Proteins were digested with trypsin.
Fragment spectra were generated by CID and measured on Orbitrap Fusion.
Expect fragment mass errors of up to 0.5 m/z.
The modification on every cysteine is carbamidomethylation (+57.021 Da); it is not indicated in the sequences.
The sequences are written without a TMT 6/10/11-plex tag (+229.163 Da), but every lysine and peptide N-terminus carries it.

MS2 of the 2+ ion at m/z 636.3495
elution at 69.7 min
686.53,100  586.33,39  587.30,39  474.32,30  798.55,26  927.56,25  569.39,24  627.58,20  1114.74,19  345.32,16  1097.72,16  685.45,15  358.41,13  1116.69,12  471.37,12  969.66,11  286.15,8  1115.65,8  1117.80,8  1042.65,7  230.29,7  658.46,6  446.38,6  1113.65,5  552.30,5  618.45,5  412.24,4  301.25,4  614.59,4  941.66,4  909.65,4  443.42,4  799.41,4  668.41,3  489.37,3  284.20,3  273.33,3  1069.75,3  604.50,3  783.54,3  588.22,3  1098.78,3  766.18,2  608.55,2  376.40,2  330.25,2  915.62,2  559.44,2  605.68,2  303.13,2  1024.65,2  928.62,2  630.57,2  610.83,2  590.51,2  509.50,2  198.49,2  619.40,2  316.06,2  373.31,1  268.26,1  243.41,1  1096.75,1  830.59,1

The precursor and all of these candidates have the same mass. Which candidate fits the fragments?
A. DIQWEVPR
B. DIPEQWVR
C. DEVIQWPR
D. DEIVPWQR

Answer: D

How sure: firm
What each peak is: 286.15 (y2-NH3), 345.32 (b1), 446.38 (a2), 471.37 (y3-H2O), 474.32 (b2), 489.37 (y3), 559.44 (a3), 569.39 (b3-H2O or y4-NH3), 586.33 (y4), 627.58 (prec-H2O++), 658.46 (a4), 685.45 (y5), 686.53 (b4), 783.54 (b5), 798.55 (y6), 799.41 (y6 M+1), 909.65 (y7-H2O), 927.56 (y7), 928.62 (y7 M+1), 941.66 (a6), 969.66 (b6), 1069.75 (a7), 1097.72 (b7), 1098.78 (b7 M+1)